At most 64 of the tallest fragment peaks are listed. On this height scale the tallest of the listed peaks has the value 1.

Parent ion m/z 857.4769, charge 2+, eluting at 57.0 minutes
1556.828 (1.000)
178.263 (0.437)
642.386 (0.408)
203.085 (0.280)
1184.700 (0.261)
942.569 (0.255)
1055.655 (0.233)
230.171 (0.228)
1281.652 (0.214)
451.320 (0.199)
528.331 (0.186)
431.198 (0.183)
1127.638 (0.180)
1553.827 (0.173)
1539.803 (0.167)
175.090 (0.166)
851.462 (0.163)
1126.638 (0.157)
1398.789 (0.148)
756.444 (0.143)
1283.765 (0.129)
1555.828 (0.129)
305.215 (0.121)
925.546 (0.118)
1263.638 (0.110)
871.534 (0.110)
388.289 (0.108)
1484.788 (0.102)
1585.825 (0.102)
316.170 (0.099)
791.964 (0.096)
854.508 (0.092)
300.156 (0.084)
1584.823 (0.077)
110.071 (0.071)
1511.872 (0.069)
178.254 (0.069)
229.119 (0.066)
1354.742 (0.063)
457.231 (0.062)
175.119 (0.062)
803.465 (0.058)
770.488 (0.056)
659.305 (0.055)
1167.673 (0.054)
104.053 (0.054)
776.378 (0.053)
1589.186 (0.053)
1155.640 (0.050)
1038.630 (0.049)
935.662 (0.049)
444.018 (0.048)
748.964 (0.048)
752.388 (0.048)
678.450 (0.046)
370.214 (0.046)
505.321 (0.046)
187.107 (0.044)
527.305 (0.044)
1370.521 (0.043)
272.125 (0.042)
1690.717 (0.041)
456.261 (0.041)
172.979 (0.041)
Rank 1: MALDVEIATYRK[TMTpro] (secure)
Calculated mass: 1712.9456 Da
Cleavages seen: 10 of 11
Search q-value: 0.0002
Protein match: Desmin (Des, P31001)
Position in protein: 395-406
Organism: Mus musculus
Residues whose order the peaks leave open: Y10-R11
What each peak is:
  451.320 y1
  770.488 y3
  871.534 y4
  942.569 y5
  1055.655 y6
  528.331 y6^2
  1184.700 y7
  1283.765 y8
  642.386 y8^2
  1398.789 y9
  1511.872 y10
  756.444 y10^2
  791.964 y11^2
  203.085 b2
  316.170 b3
  431.198 b4
  659.305 b6
  1263.638 b11
  854.508 y4-17
  925.546 y5-17
  1038.630 y6-17
  1167.673 y7-17
  175.090 a2
  229.119 internal-LD
  300.156 internal-ALD
  457.231 internal-LDVE
  104.053 imm. M
  305.215 cleaved tag

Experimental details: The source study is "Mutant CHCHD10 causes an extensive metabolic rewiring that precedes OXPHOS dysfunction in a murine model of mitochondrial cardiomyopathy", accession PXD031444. Taxon: Mus musculus. Recorded for this sample: material: heart. Cleavage enzyme: trypsin. MS instrument: Orbitrap Fusion Lumos | fragmentation: HCD.